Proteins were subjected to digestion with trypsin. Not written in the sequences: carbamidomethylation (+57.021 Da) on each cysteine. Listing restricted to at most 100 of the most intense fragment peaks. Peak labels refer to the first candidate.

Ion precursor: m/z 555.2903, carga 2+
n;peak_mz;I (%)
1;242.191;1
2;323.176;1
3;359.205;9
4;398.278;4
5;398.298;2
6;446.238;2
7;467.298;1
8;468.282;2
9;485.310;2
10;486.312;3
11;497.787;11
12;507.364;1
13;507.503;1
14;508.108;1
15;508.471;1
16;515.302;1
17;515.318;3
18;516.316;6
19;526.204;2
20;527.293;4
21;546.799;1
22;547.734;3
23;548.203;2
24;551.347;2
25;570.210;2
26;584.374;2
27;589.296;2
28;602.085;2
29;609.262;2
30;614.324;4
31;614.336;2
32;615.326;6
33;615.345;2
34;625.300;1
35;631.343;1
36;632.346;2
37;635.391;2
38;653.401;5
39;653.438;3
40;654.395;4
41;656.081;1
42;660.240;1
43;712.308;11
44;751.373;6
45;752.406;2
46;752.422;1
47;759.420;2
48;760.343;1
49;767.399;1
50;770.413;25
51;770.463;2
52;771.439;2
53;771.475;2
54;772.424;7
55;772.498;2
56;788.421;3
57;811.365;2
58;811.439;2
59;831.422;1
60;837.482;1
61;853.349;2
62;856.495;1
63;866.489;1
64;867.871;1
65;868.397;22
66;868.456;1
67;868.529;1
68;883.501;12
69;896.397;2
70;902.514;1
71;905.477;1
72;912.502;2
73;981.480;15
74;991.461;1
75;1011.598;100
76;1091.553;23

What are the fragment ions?
- 359.21: y3
- 526.20: y4
- 712.31: y6
- 868.40: y8
- 981.48: y9
- 242.19: b2
- 398.28: b4
- 485.31: b5
- 584.37: b6
- 751.37: b7
- 527.29: y5-98
- 614.32: y6-98
- 770.41: y8-98
- 883.50: y9-98
- 467.30: b5-18
- 468.28: b5-17
- 653.40: b7-98
- 837.48: b9-98

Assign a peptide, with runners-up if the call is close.
  KLGVSVS(ph)PSR	0.99

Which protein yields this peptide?
Zinc finger CCCH domain-containing protein 18 (ZC3H18, Q86VM9), residues 528 to 537.